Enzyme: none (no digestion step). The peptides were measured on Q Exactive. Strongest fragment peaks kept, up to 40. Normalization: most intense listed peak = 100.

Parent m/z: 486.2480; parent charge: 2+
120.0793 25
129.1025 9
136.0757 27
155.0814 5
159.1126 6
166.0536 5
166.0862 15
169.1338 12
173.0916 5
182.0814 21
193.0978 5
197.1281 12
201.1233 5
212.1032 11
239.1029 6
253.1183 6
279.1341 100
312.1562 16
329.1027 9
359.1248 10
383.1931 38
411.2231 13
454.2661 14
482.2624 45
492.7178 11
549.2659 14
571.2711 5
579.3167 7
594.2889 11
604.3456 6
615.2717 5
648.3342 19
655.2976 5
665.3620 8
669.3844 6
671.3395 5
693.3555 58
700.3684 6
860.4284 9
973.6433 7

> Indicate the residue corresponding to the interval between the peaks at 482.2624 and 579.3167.
Gap 97.0543: proline (P), residue mass 97.0528.

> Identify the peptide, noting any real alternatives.
VPVDAPNPY - confident

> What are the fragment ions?
y2 at 279.13; b7 at 693.36; b5 at 482.26; PVDA internal at 383.19; imm Y at 136.08; y1 at 182.08; PVD internal at 312.16; a5 at 454.27; b4 at 411.22; b2 at 197.13; a2 at 169.13; PN internal at 212.10; PVDAPN internal at 594.29; a7 at 665.36; b6 at 579.32

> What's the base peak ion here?
m/z 279.1341: y2, the last 2 residues (PY), charge 1+.